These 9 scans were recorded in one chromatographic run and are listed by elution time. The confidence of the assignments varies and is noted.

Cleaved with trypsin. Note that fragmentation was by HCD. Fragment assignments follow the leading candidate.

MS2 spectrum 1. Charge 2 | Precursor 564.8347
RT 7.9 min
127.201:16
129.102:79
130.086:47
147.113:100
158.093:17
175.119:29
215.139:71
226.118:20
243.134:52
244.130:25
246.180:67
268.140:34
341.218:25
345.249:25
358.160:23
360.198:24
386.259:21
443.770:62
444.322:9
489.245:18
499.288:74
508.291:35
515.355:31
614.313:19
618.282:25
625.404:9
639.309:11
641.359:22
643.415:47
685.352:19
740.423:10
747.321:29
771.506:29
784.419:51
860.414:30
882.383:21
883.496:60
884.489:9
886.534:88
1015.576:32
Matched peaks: y(1) 147.113, y(2) 246.180, y(3) 345.249, y(4) 444.322, y(5) 515.355, y(6) 643.415, y(7) 771.506, y(7)++ 386.259, y(8) 886.534, y(8)++ 443.770, y(9) 1015.576, y(9)++ 508.291, b(2) 243.134, b(3) 358.160, b(5) 614.313, b(6) 685.352, b(7) 784.419, b(8) 883.496, y(1)-H2O 129.102, y(1)-NH3 130.086, y(9)-H2O++ 499.288, a(2) 215.139, int. N[Deamidated]K 244.130
Top candidate: IEN[Deamidated]KQAVVVK
Chance of being right: 0.99
Mods: deamidation on N3
Explained intensity: 75%
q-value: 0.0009

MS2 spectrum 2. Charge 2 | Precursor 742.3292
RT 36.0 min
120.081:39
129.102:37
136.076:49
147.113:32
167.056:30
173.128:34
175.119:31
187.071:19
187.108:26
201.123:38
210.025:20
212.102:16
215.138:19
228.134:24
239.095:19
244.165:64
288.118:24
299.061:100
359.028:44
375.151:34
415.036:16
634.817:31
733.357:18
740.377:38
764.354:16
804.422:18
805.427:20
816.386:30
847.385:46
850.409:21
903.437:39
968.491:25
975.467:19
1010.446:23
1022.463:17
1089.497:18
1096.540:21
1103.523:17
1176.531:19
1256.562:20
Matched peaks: y(1) 175.119, y(7) 847.385, Y immonium 136.076
Top candidate: C[Carbamidomethyl]TLC[Carbamidomethyl]TPEYPEGR selected as M+1
Chance of being right: 0.25
Lower-ranked matches: another sequence or form (0.75)

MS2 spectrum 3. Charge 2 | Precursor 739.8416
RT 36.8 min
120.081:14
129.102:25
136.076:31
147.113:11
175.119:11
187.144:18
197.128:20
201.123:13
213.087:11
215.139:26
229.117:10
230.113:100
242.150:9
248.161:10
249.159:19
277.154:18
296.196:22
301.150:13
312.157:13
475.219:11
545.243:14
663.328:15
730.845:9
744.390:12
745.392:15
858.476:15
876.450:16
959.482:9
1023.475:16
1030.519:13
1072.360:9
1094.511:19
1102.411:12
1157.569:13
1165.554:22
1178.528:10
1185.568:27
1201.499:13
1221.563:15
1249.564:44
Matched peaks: y(2) 230.113, y(3) 301.150, b(11) 1178.528, b(12) 1249.564, y(2)-NH3 213.087, b(10)-H2O++ 545.243, b(12)-CH4SO 1185.568, p-H2O++ 730.845
Top candidate: RGDLM[Oxidation]GC[Carbamidomethyl]SITAAPN
Chance of being right: 0.55
Lower-ranked matches: another sequence or form (0.45)

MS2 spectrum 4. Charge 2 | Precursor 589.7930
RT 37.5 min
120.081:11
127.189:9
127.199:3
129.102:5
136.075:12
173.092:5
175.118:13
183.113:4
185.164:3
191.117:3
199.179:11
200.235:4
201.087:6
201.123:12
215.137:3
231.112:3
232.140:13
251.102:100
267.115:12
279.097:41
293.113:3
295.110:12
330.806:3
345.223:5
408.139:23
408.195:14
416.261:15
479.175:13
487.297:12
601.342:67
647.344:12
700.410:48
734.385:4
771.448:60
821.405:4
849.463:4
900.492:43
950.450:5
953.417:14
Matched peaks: y(1) 175.118, y(2) 232.140, y(3) 345.223, y(4) 416.261, y(5) 487.297, y(6) 601.342, y(7) 700.410, y(8) 771.448, y(9) 900.492, b(2) 279.097, b(3) 408.139, b(4) 479.175, a(2) 251.102, int. EA-CO 173.092, int. EA 201.087, int. YE 293.113, Y immonium 136.075
Top candidate: DYEAVNAALGR
Chance of being right: 0.50
Lower-ranked matches: DYEAVNAAIGR (0.50)
The sequence fits with Ile and with Leu.

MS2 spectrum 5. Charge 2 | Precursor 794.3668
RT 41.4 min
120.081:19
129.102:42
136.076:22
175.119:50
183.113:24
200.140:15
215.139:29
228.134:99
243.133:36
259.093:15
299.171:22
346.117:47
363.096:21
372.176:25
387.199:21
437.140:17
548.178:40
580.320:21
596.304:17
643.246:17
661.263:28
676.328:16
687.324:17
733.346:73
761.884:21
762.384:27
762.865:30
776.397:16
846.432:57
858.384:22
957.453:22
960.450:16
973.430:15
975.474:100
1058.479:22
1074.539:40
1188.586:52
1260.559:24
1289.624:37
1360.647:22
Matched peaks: y(1) 175.119, y(8) 960.450
Top candidate: TPADELDLANQEDR selected as M+1
Chance of being right: 0.40
Lower-ranked matches: KPRC[Carbamidomethyl]GMADPVEDGR (0.10); another sequence or form (0.50)
The fragments do not clearly separate these candidates.

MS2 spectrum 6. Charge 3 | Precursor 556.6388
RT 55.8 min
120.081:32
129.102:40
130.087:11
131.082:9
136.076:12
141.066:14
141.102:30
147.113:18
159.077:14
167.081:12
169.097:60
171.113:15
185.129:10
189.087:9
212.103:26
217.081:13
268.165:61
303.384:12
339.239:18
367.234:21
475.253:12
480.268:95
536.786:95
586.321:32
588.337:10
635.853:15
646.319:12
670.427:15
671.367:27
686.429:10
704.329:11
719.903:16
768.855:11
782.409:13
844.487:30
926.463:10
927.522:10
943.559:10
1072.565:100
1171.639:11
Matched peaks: y(1) 147.113, y(5) 475.253, y(6) 588.337, y(11) 1072.565, y(11)++ 536.786, y(12) 1171.639, y(12)++ 586.321, y(13)++ 635.853, y(14)++ 671.367, y(15)++ 719.903, y(15)+++ 480.268, b(2) 159.077, y(1)-H2O 129.102, y(1)-NH3 130.087, b(2)-H2O 141.066, b(3)-H2O 212.103, a(2) 131.082, int. AP-CO 141.102, int. AP 169.097, int. AV 171.113, int. PAV 268.165, int. PAVV 367.234
Top candidate: ASAPAVVPSGDKIGEAAK
Chance of being right: 0.99
Mods: none
Explained intensity: 75%
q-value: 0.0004
Peptide ends: one end was not made by the enzyme

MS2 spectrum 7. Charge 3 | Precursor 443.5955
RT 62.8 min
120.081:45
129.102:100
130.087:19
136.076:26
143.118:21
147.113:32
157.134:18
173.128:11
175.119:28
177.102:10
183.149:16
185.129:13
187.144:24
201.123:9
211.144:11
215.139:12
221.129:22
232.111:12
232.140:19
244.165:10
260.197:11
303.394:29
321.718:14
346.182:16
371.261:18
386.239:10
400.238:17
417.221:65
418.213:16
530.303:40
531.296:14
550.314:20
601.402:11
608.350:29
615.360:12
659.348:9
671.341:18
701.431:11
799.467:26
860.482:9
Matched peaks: y(1) 175.119, y(2) 232.140, y(3) 346.182, y(4) 417.221, y(5) 530.303, y(6) 659.348, b(2) 244.165, b(7) 799.467, b(7)++ 400.238
Top candidate: TK[Methyl]KLNAEIANGR
Chance of being right: 0.40
Lower-ranked matches: TKK[Methyl]LNAEIANGR (0.25); TKK[Methyl]LNAELANGR (0.25); another sequence or form (0.10)

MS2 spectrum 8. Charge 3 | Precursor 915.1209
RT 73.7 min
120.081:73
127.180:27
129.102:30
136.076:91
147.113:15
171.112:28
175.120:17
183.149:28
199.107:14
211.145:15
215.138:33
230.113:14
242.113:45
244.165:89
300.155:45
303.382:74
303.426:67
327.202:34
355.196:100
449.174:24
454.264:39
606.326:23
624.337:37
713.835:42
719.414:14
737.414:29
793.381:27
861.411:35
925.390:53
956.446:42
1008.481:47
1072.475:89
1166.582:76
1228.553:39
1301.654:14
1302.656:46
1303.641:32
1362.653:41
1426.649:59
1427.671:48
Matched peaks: y(1) 147.113, y(2) 244.165, y(5) 606.326, y(8) 925.390, y(9) 1072.475, y(11) 1228.553, y(13) 1426.649, y(13)++ 713.835, y(1)-H2O 129.102, y(3)-NH3 355.196, y(8)-CH4SO 861.411, y(9)-CH4SO 1008.481, b(7)-H2O 624.337, b(8)-H2O 737.414, a(2) 215.138, int. GL 171.112, int. PT 199.107, F immonium 120.081, Y immonium 136.076
Top candidate: ELAGGLTLIGGGNYPTGVFGM[Oxidation]DFSQPK selected as M+1
Chance of being right: 0.85
Lower-ranked matches: another sequence or form (0.15)
Mods: oxidation on M21
Explained intensity: 55%
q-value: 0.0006

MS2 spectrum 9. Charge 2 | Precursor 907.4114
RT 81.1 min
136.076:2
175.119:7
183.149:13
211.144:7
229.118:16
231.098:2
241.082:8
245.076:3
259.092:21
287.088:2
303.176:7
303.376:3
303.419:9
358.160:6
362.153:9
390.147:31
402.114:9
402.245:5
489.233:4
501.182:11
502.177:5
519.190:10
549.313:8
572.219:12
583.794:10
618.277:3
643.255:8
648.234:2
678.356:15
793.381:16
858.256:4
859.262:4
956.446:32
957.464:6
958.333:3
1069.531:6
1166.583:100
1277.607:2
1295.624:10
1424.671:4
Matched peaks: y(1) 175.119, y(2) 303.176, y(3) 402.245, y(4) 549.313, y(5) 678.356, y(6) 793.381, y(7) 956.446, y(8) 1069.531, y(9) 1166.583, y(9)++ 583.794, y(10) 1295.624, y(11) 1424.671, b(3) 390.147, b(4) 519.190, b(5) 648.234, y(10)-H2O 1277.607, b(4)-H2O 501.182, a(3) 362.153, int. PI-CO 183.149, int. PI 211.144, int. VE 229.118, int. EE-CO 231.098, int. EE-H2O 241.082, int. DE 245.076, int. EE 259.092, int. VEE 358.160, int. PIYD 489.233, int. PIYDE 618.277, Y immonium 136.076
Top candidate: C[Pyro-carbamidomethyl]FVEEPIYDEFVQR
Chance of being right: 0.70
Lower-ranked matches: another sequence or form (0.30)